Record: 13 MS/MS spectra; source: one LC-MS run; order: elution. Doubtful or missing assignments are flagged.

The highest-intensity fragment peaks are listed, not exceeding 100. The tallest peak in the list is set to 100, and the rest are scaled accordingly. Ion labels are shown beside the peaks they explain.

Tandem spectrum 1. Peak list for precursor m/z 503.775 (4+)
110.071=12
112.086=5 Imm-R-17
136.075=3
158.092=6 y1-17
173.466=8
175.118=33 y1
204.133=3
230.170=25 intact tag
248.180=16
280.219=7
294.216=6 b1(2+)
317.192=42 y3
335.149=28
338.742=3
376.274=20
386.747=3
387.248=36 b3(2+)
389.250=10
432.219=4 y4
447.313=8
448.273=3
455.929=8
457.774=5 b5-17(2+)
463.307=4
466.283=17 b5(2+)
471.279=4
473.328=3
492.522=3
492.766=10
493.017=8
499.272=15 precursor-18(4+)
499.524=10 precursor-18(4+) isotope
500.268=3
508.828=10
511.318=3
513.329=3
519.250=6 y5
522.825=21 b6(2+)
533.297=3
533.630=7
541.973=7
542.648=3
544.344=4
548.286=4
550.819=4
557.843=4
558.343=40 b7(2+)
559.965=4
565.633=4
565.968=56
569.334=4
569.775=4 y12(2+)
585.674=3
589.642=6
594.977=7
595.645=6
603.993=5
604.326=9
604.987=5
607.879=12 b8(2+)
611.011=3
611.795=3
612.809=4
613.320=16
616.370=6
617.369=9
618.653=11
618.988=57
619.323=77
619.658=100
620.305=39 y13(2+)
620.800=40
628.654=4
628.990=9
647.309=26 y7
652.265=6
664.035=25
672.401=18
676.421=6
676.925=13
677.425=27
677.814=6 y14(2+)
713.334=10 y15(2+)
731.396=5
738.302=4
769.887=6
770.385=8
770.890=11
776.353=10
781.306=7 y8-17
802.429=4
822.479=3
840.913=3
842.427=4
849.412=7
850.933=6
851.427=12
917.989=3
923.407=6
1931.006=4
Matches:
* [TMT6plex]-K[TMT6plex]ADTGIAVEGASDAAR with a sodium ion in place of a proton (+21.982 Da) (unlocalised), probable, 90%
From protein: Plasma membrane ATPase (CTHT_0008510, G0S027) | Location: 641-656

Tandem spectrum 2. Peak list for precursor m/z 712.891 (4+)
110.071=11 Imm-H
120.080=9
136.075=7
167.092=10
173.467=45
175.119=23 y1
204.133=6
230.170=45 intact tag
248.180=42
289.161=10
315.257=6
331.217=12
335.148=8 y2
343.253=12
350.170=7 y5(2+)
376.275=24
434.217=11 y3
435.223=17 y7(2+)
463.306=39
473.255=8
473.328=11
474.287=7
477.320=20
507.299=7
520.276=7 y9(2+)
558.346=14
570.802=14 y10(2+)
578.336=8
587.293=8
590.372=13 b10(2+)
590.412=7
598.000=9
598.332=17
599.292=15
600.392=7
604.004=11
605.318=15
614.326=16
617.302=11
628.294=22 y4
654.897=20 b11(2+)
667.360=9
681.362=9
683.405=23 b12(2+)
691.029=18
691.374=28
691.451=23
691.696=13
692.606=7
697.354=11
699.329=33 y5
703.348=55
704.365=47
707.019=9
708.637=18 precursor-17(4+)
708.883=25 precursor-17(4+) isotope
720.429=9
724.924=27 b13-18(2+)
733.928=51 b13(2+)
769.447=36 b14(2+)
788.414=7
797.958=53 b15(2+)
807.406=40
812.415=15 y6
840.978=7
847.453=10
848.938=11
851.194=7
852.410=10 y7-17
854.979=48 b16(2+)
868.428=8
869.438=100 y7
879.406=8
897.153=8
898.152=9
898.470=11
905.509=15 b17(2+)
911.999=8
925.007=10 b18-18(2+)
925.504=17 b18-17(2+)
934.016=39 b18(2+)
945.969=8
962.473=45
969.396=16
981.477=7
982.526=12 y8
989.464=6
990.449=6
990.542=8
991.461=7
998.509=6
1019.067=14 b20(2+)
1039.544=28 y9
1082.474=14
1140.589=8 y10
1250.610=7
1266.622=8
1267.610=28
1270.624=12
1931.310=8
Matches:
* [TMT6plex]-GLLRPGGTVVEGTAGNTGIGLAH[Carbamidomethyl]VC[Carbamidomethyl]R, probable, 90%
Calculated monoisotopic mass: 2847.5340 Da | From protein: Cysteine synthase 1 (CTHT_0069910, G0SHG2) | Location: 93-118

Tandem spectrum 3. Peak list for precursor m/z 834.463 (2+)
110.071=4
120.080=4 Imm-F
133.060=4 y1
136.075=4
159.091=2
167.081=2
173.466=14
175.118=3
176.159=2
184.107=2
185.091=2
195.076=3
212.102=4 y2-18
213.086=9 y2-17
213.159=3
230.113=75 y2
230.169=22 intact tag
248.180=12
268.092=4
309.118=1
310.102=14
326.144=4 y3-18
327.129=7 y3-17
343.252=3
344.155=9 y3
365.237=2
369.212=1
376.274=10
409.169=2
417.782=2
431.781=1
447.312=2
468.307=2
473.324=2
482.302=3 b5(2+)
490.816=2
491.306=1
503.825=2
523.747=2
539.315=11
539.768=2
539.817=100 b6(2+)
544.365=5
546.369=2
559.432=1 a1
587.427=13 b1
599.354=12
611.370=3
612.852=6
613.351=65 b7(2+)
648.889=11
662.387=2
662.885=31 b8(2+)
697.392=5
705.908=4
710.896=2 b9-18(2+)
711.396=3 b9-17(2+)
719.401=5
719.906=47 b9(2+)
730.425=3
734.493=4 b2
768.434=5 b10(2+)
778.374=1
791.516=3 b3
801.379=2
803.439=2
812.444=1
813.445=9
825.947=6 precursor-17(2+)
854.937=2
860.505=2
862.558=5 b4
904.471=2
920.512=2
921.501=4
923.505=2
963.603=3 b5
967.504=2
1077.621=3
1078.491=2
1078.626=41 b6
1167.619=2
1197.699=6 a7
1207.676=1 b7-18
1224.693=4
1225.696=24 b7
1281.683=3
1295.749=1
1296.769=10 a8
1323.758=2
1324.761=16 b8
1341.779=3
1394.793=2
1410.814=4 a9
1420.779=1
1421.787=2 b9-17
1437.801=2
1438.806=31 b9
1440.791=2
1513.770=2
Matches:
* [TMT6plex]-K[TMT6plex]FGATDFVNPN, secure, 99%
Calculated monoisotopic mass: 1666.9085 Da | From protein: S-(hydroxymethyl)glutathione dehydrogenase (CTHT_0052630, G0SDQ6) | Location: 239-249

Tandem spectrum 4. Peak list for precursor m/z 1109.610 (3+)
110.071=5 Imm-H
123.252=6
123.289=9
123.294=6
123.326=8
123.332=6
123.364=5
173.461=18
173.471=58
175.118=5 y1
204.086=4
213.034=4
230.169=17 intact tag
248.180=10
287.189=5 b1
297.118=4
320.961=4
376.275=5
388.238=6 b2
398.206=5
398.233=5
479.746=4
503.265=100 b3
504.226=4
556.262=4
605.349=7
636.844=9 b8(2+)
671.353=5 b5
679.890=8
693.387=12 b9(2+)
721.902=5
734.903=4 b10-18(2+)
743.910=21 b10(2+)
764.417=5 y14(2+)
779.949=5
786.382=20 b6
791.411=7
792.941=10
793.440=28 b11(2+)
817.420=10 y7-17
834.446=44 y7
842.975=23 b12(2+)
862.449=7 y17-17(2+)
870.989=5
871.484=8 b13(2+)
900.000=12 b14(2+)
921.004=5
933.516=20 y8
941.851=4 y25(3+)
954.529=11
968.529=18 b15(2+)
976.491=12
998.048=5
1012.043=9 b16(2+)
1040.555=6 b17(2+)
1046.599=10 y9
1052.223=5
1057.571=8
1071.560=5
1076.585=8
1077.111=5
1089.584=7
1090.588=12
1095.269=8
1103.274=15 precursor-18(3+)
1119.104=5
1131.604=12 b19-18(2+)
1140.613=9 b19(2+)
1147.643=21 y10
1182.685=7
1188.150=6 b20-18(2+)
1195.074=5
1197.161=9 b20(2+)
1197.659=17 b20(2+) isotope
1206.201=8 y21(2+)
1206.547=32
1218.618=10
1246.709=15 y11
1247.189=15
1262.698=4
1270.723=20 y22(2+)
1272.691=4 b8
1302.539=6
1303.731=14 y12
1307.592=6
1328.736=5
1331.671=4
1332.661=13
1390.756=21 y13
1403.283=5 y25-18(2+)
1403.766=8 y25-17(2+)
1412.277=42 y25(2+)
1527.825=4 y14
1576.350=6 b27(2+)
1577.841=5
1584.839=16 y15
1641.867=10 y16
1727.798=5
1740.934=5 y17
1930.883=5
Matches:
* [TMT6plex]-GTDPADEK[TMT6plex]ITVVGGHSGVTIVPLFSQSR with an M+1 precursor, secure, 99%
Calculated monoisotopic mass: 3324.8083 Da | From protein: Malate dehydrogenase (CTHT_0032190, G0S4Z3) | Location: 182-209

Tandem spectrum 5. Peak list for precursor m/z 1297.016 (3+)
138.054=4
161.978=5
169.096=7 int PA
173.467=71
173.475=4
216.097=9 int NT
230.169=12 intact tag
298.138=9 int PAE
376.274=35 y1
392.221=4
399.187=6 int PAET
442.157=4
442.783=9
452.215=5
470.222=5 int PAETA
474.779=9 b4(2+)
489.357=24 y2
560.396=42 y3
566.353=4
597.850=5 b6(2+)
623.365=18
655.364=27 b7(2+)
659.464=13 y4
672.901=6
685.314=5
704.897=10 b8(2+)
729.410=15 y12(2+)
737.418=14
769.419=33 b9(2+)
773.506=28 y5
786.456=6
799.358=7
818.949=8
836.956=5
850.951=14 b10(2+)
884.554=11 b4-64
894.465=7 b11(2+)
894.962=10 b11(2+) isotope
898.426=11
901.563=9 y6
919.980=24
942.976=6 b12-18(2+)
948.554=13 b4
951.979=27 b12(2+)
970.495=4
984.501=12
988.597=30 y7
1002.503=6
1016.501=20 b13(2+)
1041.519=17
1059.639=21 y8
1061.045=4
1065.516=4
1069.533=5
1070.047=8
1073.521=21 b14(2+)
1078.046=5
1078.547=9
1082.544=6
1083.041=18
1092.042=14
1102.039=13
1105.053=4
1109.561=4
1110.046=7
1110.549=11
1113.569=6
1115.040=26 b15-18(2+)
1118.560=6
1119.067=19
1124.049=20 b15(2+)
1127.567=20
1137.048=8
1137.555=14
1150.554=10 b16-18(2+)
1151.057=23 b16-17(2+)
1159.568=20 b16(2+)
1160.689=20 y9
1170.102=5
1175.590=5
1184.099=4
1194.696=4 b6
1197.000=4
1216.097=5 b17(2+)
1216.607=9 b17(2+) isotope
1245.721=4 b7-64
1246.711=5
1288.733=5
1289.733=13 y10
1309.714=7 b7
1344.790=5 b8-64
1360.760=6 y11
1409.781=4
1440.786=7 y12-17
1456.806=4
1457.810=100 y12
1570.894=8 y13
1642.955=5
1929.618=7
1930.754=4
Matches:
* [TMT6plex]-M[Oxidation]K[TMT6plex]VDFVDVEYSDENTALPAETASQNVALK[TMT6plex] with an M+1 precursor, probable, 90%
Calculated monoisotopic mass: 3887.0119 Da | From protein: glutamine--fructose-6-phosphate transaminase (isomerizing) (CTHT_0003740, G0RZP9) | Location: 256-284

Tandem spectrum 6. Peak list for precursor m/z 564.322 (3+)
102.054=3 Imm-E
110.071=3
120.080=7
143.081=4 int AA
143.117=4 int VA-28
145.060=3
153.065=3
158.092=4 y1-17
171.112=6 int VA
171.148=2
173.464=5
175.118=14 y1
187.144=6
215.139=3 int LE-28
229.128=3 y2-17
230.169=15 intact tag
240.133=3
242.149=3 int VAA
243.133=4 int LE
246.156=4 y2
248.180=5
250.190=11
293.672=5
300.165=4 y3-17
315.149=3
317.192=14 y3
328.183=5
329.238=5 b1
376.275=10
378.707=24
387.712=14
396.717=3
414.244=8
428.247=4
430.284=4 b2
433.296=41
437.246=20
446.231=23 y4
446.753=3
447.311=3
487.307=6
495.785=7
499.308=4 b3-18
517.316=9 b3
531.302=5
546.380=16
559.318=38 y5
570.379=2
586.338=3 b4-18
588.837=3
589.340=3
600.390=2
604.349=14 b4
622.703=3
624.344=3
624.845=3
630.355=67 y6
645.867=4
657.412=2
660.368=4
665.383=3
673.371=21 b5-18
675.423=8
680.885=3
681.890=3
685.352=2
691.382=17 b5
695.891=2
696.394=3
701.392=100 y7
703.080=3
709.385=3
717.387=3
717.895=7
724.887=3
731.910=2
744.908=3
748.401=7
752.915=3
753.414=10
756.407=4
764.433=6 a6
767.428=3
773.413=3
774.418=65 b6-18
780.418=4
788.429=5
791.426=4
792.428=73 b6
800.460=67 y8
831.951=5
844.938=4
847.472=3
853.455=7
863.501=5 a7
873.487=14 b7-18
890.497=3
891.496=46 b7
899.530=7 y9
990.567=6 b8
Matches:
* [TMT6plex]-VTSSSTVVAALEAAR, secure, 99%
Calculated monoisotopic mass: 1689.9464 Da | From protein: Fructose-bisphosphate aldolase (CTHT_0050360, G0SD09) | Location: 38-52

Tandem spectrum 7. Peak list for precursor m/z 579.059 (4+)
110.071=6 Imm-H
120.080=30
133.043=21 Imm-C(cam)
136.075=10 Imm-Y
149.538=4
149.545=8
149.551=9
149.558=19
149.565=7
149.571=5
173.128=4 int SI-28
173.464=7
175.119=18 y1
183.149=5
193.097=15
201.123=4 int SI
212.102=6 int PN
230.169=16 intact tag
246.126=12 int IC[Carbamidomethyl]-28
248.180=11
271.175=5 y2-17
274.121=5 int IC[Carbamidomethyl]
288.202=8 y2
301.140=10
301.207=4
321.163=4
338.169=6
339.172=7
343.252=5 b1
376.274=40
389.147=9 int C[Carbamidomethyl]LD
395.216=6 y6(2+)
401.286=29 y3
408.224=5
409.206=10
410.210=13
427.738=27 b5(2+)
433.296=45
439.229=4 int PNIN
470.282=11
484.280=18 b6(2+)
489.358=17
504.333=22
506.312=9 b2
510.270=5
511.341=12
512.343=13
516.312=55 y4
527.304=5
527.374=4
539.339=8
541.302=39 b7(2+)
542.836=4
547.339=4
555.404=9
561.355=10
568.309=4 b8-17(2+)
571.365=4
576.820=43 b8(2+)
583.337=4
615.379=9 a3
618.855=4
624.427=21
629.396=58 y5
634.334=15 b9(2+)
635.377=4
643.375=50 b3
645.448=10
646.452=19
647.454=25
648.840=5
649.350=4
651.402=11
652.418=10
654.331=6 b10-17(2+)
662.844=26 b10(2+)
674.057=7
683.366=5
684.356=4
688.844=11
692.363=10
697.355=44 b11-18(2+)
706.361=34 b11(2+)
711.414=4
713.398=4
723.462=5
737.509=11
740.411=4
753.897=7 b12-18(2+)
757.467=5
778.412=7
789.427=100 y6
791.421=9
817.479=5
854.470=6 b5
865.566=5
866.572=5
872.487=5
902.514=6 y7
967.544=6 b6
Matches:
* [TMT6plex]-IYHPNINAN[Deamidated]GSIC[Carbamidomethyl]LDILR, secure, 98%
Calculated monoisotopic mass: 2312.2150 Da | From protein: Ubiquitin-conjugating enzyme E2-16 kDa (CTHT_0016670, G0S2B7) | Location: 73-90

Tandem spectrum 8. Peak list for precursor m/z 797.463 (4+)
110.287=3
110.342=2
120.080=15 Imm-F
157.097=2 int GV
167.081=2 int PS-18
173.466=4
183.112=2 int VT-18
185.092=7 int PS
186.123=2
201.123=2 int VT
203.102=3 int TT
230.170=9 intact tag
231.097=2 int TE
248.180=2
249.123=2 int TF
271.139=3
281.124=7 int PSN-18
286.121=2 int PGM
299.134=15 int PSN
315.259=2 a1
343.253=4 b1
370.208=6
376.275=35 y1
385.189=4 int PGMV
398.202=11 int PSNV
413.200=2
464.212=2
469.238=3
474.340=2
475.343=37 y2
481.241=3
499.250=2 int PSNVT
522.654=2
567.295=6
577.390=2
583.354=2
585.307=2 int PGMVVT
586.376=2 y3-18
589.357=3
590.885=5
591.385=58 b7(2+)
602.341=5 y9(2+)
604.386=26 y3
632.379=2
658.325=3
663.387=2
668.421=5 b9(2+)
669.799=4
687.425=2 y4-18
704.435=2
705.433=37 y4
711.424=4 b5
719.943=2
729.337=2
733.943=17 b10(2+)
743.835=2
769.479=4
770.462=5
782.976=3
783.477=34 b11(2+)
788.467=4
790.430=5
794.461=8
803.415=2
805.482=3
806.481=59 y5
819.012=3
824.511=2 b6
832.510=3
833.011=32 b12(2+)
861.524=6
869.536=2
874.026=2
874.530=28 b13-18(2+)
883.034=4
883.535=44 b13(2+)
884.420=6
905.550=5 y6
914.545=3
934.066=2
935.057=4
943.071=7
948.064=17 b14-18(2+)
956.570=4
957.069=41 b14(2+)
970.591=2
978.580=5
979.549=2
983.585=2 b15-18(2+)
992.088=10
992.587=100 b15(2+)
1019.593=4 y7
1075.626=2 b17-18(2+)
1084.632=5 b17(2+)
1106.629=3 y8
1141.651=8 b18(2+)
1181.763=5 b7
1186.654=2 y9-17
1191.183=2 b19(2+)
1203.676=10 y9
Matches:
* [TMT6plex]-IE[Dehydrated]TGVLK[TMT6plex]PGMVVTFAPSNVTTEVK[TMT6plex], favoured, 80%
* [TMT6plex]-IET[Dehydrated]GVLK[TMT6plex]PGMVVTFAPSNVTTEVK[TMT6plex], outside chance, 5%
* anything else, outside chance, 15%
The fragments leave the site open.
From protein: Elongation factor 1-alpha (CTHT_0012210, G0S136) | Location: 266-289

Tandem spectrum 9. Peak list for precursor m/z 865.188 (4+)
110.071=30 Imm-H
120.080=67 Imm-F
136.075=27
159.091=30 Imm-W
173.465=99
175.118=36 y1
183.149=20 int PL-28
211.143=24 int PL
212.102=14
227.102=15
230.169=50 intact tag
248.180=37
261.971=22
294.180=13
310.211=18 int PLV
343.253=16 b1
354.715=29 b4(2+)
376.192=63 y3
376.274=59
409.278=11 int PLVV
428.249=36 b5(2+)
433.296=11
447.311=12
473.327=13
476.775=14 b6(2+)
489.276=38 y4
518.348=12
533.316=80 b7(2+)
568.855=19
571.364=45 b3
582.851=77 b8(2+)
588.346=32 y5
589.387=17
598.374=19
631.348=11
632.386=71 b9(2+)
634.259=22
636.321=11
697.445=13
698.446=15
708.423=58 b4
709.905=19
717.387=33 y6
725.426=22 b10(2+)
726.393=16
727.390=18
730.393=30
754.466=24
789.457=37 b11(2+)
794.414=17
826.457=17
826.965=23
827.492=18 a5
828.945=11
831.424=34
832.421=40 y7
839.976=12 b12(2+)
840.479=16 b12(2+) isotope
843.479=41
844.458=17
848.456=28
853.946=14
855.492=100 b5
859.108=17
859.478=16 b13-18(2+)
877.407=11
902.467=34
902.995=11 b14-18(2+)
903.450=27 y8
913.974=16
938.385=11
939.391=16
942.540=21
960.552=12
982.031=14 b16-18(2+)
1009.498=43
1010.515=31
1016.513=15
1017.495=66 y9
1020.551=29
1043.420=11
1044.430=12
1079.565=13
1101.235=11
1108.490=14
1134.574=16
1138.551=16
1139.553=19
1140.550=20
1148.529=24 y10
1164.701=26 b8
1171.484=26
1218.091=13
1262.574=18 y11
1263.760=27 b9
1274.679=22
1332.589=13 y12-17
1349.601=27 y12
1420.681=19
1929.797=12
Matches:
* [TMT6plex]-LIDHFPLVVWQTGSGTQSNMNAN[Deamidated]EVISNR, favoured, 65%
* [TMT6plex]-LIDHFPLVVWQTGSGTQSNMN[Deamidated]ANEVISNR, outside chance, 35%
The fragments leave the site open.
From protein: fumarate hydratase (CTHT_0012530, G0S168) | Location: 160-188

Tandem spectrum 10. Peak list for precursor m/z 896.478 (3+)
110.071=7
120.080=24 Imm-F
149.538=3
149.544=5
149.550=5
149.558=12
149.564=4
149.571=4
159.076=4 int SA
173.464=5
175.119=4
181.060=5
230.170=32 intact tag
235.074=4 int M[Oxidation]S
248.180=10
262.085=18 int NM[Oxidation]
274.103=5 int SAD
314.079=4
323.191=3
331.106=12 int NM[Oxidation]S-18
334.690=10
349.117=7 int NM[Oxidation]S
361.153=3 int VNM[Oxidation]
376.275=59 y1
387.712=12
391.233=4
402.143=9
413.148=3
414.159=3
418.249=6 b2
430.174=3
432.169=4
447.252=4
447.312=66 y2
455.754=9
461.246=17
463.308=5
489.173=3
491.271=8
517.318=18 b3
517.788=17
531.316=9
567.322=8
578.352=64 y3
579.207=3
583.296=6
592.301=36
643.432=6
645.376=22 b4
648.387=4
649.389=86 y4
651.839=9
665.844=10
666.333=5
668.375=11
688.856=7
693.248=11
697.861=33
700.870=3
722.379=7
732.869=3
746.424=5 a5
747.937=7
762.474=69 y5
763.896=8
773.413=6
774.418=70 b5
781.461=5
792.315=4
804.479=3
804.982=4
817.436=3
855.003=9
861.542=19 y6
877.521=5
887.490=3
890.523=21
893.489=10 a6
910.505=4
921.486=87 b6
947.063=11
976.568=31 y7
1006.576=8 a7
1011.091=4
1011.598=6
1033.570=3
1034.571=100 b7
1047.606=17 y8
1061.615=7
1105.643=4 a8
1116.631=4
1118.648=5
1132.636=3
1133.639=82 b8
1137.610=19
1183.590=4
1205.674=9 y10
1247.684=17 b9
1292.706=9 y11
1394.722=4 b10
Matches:
* [TMT6plex]-STVQEFLVNM[Oxidation]SASADVLAMAK[TMT6plex] with an M+1 precursor, secure, 99%
Calculated monoisotopic mass: 2685.4123 Da | From protein: Cytochrome b-c1 complex subunit Rieske, mitochondrial (CTHT_0036520, G0S7E0) | Location: 91-111

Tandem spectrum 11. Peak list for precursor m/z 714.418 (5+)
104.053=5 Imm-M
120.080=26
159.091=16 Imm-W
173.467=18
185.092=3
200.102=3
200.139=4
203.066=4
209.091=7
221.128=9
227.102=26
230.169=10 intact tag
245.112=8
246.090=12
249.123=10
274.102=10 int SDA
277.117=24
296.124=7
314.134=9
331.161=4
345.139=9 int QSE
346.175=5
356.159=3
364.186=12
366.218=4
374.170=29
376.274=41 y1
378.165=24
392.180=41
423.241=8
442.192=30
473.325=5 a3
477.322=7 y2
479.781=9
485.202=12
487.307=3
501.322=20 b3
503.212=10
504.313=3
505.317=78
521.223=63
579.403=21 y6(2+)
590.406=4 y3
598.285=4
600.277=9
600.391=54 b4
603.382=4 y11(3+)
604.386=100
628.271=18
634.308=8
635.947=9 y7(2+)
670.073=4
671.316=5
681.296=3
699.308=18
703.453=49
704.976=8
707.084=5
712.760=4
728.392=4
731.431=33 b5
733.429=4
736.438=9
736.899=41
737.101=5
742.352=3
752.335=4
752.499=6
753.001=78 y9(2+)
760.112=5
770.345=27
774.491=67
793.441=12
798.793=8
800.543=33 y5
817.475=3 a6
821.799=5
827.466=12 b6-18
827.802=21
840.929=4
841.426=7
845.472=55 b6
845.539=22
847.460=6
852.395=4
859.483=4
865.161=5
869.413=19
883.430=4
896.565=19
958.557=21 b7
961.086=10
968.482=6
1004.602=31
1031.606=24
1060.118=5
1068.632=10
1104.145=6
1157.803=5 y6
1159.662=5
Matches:
* [TMT6plex]-GTIVMNLLSDAAQSETW[Oxidation]PHIK[TMT6plex]PLITK[TMT6plex] with an M+1 precursor, probable, 90%
Calculated monoisotopic mass: 3566.0151 Da | From protein: Ketol-acid reductoisomerase, mitochondrial (CTHT_0051680, G0SDG3) | Location: 147-172

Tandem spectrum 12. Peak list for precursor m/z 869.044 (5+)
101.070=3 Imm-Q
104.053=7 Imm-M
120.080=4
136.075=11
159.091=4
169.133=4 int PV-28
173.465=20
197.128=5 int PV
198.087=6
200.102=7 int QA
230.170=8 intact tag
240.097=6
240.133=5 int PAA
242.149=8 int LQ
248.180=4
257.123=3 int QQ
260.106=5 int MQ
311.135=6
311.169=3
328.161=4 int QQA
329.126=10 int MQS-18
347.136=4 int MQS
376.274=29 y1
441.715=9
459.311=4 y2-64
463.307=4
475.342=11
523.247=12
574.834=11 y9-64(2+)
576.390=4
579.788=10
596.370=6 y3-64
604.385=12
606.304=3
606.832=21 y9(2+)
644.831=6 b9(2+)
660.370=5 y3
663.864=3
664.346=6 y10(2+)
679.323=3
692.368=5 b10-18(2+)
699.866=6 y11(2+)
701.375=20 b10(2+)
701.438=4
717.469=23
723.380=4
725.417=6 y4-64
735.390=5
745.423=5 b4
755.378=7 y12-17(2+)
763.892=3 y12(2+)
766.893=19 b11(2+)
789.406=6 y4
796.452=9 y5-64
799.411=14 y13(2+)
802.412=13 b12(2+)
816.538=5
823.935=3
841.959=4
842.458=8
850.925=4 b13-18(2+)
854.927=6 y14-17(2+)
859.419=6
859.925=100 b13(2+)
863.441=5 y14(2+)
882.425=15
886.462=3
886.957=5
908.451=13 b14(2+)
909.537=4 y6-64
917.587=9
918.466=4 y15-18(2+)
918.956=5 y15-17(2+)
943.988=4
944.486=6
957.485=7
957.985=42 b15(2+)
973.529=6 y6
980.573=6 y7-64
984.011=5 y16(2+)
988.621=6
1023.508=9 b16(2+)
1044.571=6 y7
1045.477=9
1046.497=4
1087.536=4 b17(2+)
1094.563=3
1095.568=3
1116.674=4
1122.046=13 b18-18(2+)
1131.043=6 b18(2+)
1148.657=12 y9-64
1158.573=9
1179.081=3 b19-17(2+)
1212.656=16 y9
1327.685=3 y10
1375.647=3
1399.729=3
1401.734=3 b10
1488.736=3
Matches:
* [TMT6plex]-LMRDPDIMSIMADPVMQSILQQAQADPAALAEHM[Oxidation]K[TMT6plex] with an M+1 precursor, secure, 98%
Calculated monoisotopic mass: 4339.1913 Da | From protein: Putative heat shock protein (CTHT_0055270, G0SBY8) | Location: 528-562

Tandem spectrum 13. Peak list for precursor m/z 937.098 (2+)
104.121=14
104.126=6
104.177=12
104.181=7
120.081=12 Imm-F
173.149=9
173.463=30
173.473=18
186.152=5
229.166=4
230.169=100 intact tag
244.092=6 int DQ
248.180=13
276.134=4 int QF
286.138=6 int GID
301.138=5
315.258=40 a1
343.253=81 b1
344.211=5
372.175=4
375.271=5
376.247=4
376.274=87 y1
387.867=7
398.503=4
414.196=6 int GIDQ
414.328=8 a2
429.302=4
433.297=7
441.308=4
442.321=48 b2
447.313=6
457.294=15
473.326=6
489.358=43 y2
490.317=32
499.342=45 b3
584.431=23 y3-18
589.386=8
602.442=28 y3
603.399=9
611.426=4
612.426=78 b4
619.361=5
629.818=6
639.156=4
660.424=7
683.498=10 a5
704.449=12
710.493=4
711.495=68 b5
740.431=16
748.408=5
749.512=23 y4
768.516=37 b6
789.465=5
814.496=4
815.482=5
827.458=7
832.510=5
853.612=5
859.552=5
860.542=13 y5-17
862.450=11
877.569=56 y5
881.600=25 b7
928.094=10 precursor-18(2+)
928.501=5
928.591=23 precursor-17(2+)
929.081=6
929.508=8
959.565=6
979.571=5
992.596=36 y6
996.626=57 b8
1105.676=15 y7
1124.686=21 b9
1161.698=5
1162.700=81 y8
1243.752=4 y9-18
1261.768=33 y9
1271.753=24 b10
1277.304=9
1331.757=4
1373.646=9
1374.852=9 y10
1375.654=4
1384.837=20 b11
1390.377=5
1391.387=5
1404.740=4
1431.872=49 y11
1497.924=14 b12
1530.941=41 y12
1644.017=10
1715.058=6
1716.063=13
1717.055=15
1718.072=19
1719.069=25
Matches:
* [TMT6plex]-IVGLVGIDQFLLK[TMT6plex], secure, 99%
Calculated monoisotopic mass: 1872.1854 Da | From protein: Elongation factor 2 (CTHT_0033570, G0S5T7) | Location: 455-467

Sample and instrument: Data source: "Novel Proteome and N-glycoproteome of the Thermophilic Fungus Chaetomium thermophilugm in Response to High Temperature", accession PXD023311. The sample was prepared from Thermochaetoides thermophila. Sample details: strain: CGMCC 3.17990; material: mycelium; medium: CCM medium; time: 3 days growth; temperature: 30, 50 and 55 °C mixed in one TMT set; fraction: 12. enzyme=trypsin. The mass spectrometer used was Q Exactive Plus, with HCD as the fragmentation method.